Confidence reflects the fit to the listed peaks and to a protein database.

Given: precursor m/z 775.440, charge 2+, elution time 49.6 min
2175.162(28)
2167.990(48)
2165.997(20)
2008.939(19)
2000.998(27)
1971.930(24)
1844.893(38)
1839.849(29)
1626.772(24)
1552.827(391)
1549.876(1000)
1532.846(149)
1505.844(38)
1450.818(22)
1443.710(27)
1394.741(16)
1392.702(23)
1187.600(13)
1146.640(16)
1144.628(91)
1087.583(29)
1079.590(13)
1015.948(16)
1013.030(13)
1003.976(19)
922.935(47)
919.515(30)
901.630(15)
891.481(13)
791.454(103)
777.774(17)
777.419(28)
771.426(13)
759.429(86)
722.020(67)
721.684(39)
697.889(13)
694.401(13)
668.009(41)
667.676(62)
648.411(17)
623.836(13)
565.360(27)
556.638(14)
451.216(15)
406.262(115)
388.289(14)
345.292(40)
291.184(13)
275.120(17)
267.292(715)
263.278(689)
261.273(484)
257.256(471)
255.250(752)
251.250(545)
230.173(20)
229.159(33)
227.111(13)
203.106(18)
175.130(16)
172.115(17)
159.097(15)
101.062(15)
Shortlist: {"(+304.21)-TPQQPENK(+304.21)": 0.90}
Matched intensity: 22%; Cleavages seen: 5 of 7; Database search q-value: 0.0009; Protein match: Eukaryotic translation initiation factor 5B (Eif5b, A0A8C2LV21); Residues the ladder does not order: P2-Q3, N7-K8
Labelled peaks:
406.262,b1
565.360,y2
694.401,y3
759.429,b4
791.454,y4
919.515,y5
1144.628,y7
1549.876,prec

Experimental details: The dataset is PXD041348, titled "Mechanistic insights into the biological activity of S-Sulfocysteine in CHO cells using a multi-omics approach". Species of origin: Cricetulus griseus. Conditions of this sample: run type: fraction series; strain: CHO-K1 GS; material: cells; extract: tryptic peptides, high pH reversed-phase fraction; fraction: fraction 2. The digest was prepared with trypsin. Acquisition was done on timsTOF Pro.